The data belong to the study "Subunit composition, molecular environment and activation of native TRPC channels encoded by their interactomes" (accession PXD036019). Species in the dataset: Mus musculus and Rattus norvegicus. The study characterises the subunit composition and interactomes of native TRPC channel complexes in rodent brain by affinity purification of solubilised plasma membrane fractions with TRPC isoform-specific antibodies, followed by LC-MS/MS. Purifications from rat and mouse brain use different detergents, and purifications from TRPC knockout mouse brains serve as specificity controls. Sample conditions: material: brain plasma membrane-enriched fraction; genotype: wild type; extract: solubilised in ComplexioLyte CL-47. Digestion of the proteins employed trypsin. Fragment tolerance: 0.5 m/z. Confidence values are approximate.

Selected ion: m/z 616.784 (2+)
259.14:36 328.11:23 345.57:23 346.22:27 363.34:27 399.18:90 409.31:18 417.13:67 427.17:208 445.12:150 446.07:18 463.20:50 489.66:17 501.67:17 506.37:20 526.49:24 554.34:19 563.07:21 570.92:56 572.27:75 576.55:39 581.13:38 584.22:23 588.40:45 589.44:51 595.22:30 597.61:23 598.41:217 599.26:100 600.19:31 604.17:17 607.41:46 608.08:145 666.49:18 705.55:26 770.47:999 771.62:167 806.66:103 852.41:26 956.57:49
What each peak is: y3 +TSR at 363.34 | y4 +Y at 526.49 | y6 +PF at 770.47 | y8 +SV at 956.57 | b4 at 463.20 | b2-H2O at 259.14 | b4-H2O at 445.12 | parent-H2O^2 at 608.08 | b4-H2O M+1 at 446.07 | y6 M+1 at 771.62
Candidate peptides: {"EM(+15.99)SVPFYTSR": 0.90}
Modifications: oxidation on M2
Formula: C54H81N13O18S
Matched intensity: 52%
Bonds covered: 4 of 9
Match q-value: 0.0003
Neutral mass: 1231.553 Da
Residues the ladder does not order: E1-M2, S3-V4, P5-F6, T8-R10